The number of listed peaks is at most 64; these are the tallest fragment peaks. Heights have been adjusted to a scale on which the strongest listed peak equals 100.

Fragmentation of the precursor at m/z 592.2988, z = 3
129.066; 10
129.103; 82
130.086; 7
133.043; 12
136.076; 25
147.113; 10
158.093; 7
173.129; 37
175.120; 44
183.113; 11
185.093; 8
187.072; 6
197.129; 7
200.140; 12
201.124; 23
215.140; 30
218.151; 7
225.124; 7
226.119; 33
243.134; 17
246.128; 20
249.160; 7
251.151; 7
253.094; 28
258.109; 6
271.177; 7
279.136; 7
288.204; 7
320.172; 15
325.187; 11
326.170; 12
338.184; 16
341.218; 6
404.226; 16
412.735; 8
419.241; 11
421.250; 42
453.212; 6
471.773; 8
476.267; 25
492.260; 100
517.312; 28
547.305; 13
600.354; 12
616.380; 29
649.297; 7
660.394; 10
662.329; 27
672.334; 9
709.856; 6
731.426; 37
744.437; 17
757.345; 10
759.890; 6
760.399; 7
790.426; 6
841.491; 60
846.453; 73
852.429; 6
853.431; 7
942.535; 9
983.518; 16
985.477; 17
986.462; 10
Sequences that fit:
  AGEVERDLDKADGMIR	0.98
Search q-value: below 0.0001 | From protein: Plectin (Plec, Q9QXS1) | Neutral mass: 1773.875 Da
Ion assignments:
- b2, 129.07
- y1-NH3, 158.09
- y1, 175.12
- b3, 258.11
- y2-NH3, 271.18
- y2, 288.20
- y3, 419.24
- y4, 476.27
- y6, 662.33
- y12++, 709.86
- b7, 757.35
- y7, 790.43
- y15++, 852.43

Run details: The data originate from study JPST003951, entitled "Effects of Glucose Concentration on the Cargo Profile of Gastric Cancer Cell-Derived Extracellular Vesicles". The sample material stems from Mus musculus. enzyme=trypsin. The mass spectrometer was Q Exactive.